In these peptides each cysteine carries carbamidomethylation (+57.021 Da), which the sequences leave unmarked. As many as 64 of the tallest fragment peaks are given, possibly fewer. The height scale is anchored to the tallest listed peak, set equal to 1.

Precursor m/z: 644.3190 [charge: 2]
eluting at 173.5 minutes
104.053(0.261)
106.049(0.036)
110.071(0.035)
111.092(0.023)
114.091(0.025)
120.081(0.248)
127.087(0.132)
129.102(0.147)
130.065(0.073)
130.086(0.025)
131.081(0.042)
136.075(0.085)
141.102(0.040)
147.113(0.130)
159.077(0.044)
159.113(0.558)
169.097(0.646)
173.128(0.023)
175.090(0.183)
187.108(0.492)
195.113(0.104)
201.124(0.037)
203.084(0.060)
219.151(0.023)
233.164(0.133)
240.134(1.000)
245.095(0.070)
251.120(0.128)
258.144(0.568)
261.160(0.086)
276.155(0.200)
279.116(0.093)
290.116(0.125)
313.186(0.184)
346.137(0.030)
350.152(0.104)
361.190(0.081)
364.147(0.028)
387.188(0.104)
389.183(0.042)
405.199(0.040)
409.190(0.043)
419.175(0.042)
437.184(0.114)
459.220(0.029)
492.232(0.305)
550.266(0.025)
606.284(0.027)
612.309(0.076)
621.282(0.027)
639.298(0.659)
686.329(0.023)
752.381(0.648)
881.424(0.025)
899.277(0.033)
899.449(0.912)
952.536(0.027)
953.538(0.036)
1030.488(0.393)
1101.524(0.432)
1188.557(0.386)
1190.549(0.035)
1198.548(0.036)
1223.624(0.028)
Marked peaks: 240.13 [b3-H2O] | 899.45 [y7] | 639.30 [y5] | 752.38 [y6] | 169.10 [b2-H2O] | 258.14 [b3] | 159.11 [a2] | 187.11 [b2] | 1101.52 [y9] | 1030.49 [y8] | 1188.56 [y10] | 492.23 [y4] | 104.05 [immonium M] | 120.08 [immonium F] | 276.16 [y2] | 175.09 [int AM-CO] | 129.10 [y1-H2O] | 233.16 [int FI-CO] | 147.11 [y1] | 251.12 [int MF-CO] | 290.12 [int SAM] | 437.18 [int SAMF] | 387.19 [y3-H2O] | 350.15 [int AMF] | 279.12 [int MF] | 261.16 [int FI] | 361.19 [a4] | 203.08 [int AM] | 159.08 [int SA] | 131.08 [int SA-CO] | 389.18 [b4] | 405.20 [y3] | 346.14 [int FSE-H2O] | 364.15 [int FSE] | 621.28 [y5-H2O] | 130.09 [y1-NH3]
Matches:
1) VSAMFIFSEEK	near certain
Formula: C59H90N12O18S | Intensity explained: 87% | Cleavages seen: 10 of 10 | Species: Homo sapiens | Measured neutral mass: 1286.623 Da | Residues the ladder does not order: none

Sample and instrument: Organism(s): Homo sapiens. Recorded for this sample: material: peripheral blood mononuclear cell nuclear extract; treatment: none (nuclear proteome); extract: nuclear extract, FASP digest; method: label-free, SAX fractionation; fraction: SAX pH 6. The method of fragmentation was HCD.